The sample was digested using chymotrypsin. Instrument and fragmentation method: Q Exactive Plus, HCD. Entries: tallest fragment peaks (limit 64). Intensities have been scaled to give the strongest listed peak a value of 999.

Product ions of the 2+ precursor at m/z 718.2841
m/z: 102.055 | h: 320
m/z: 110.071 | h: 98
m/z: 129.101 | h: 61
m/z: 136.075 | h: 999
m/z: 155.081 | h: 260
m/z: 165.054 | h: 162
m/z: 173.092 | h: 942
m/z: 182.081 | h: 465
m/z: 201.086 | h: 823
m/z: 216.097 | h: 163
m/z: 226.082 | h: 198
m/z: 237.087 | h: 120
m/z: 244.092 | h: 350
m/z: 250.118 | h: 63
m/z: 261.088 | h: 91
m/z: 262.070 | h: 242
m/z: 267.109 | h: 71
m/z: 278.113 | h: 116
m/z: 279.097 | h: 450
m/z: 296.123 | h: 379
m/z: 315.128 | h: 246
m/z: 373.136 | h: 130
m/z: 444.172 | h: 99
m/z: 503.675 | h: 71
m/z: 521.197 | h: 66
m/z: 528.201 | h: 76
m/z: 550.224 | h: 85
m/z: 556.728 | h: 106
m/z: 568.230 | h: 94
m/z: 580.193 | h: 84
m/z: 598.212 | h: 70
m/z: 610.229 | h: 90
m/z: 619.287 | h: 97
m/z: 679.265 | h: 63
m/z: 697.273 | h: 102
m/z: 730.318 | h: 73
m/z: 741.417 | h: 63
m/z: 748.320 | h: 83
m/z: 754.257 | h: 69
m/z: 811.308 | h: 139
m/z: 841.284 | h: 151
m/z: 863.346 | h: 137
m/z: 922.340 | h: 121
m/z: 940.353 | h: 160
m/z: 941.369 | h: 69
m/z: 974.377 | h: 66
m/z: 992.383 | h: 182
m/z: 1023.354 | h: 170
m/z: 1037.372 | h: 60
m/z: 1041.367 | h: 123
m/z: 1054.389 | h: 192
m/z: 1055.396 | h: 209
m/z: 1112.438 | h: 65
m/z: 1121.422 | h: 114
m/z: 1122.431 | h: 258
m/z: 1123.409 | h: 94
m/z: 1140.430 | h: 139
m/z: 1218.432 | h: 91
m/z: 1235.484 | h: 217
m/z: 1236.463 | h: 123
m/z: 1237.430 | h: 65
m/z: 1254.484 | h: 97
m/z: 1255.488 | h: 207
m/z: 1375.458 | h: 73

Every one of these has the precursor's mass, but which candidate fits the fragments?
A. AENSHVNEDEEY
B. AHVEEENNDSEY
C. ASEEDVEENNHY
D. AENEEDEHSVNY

Answer: D
A count of matched b and y ions gives 6 for A, 2 for B, 2 for C and 15 for D.

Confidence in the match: very strong
Assignments: 182.081 -> y(1), 296.123 -> y(2), 619.287 -> y(5), 748.320 -> y(6), 863.346 -> y(7), 992.383 -> y(8), 1121.422 -> y(9), 1235.484 -> y(10), 201.086 -> b(2), 315.128 -> b(3), 444.172 -> b(4), 1041.367 -> b(9), 521.197 -> b(9)++, 1140.430 -> b(10), 1254.484 -> b(11), 278.113 -> y(2)-H2O, 279.097 -> y(2)-NH3, 730.318 -> y(6)-H2O, 974.377 -> y(8)-H2O, 1218.432 -> y(10)-NH3, 1023.354 -> b(9)-H2O, 1122.431 -> b(10)-H2O, 1123.409 -> b(10)-NH3, 1236.463 -> b(11)-H2O, 173.092 -> a(2), 1112.438 -> a(10), 216.097 -> internal-EN-CO, 226.082 -> internal-EN-H2O, 244.092 -> internal-EN, 267.109 -> internal-EH, 373.136 -> internal-ENE, 102.055 -> immonium E, 110.071 -> immonium H, 136.075 -> immonium Y